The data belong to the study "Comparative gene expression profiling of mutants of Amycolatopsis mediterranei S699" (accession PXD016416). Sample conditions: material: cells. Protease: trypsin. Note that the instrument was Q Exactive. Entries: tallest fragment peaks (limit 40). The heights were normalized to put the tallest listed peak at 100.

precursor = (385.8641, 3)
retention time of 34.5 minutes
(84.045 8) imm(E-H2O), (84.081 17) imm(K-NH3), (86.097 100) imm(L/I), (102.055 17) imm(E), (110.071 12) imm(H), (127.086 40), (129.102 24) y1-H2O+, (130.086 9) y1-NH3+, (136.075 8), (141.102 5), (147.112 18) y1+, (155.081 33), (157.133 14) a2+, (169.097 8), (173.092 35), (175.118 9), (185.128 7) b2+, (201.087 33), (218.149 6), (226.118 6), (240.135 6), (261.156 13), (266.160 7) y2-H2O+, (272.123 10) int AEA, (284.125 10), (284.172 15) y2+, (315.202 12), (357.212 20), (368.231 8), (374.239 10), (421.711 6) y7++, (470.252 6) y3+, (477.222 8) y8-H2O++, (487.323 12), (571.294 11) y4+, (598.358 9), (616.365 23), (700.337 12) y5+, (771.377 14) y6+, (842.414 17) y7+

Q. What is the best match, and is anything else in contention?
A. IAEAAETWHK
Reliability: 0.99
Lower-ranked matches: none found
Likely interfering peptide: GPELLNK (2+, m/z 385.72): b2+ 155.081, y2+ 261.156, b3+ 284.125, y3+ 374.239, y4+ 487.323, y5+ 616.365